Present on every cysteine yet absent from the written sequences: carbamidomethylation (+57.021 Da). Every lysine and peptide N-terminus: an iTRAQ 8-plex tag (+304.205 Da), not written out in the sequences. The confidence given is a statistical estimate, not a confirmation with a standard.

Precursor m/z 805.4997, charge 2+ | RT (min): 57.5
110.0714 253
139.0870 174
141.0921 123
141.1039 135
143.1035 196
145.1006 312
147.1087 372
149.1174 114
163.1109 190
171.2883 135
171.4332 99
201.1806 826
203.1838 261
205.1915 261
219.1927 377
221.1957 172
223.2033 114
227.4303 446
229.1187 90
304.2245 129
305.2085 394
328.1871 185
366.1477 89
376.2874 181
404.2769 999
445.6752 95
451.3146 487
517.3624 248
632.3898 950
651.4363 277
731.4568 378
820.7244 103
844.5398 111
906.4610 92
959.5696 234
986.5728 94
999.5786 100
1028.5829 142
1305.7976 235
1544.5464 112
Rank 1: VLDVLDSIK
Conf.: 99%
PTMs: only the fixed ones | Elemental formula: C59[13C]14H128N16[15N]2O21 | Error: -3.9 ppm | Backbone bonds with an ion: 7 of 8 | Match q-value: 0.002 | Order not fixed by the main ion series: S7-I8
What each peak is:
305.2085: intact tag
328.1871: int LDV
376.2874: a1
404.2769: b1
451.3146: y1
517.3624: b2
632.3898: b3
651.4363: y3
731.4568: b4
844.5398: b5
959.5696: b6
1028.5829: b7-H2O

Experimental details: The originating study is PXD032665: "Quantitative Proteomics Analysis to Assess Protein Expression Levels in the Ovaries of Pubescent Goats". The sample originates from Capra hircus. Digest: trypsin. Acquisition was done on Q Exactive HF.